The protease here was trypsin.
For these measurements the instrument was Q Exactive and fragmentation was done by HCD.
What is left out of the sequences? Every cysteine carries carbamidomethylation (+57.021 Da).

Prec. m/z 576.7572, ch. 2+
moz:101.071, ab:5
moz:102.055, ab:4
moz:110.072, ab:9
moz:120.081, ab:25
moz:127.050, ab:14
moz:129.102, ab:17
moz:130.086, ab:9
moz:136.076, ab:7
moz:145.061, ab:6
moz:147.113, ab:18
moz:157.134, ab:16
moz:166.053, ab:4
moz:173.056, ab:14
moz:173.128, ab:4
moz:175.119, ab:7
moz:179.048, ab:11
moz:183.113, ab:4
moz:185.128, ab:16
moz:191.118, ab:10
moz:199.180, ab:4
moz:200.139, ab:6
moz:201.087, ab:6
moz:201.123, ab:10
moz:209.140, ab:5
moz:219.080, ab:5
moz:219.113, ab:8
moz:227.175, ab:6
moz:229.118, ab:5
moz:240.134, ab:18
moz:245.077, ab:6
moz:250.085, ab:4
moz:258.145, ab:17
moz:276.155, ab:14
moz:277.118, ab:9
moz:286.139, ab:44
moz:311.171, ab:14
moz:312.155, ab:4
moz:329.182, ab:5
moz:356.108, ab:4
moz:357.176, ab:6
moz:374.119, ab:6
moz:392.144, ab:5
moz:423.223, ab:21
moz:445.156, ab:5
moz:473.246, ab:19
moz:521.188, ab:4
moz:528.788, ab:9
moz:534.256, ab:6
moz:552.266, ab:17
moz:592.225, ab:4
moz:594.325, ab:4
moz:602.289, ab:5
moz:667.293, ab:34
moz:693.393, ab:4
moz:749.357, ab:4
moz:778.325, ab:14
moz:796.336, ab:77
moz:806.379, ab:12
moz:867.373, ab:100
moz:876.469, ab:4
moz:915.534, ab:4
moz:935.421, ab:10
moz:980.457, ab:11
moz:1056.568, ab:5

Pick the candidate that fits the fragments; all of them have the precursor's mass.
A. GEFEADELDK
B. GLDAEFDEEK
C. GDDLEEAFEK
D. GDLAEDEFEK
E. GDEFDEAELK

Result: D, GDLAEDEFEK. Looking at matched b and y ions, we get 1 for A, 7 for B, 6 for C, 11 for D and 3 for E.

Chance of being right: 0.99
Identified fragments:
- 102.055: E immonium
- 120.081: F immonium
- 129.102: y1-H2O+
- 130.086: y1-NH3+
- 145.061: a2+
- 147.113: y1+
- 157.134: internal LA-CO
- 173.056: b2+
- 185.128: internal LA
- 201.087: internal AE
- 201.123: internal DL-CO
- 229.118: internal DL
- 245.077: internal ED
- 258.145: a3+
- 276.155: y2+
- 277.118: internal EF
- 286.139: b3+
- 329.182: a4+
- 356.108: internal EDE-H2O
- 357.176: b4+
- 374.119: internal EDE
- 392.144: internal DEF
- 423.223: y3+
- 445.156: internal AEDE
- 521.188: internal EDEF
- 534.256: y4-H2O+
- 552.266: y4+
- 667.293: y5+
- 778.325: y6-H2O+
- 796.336: y6+
- 867.373: y7+
- 980.457: y8+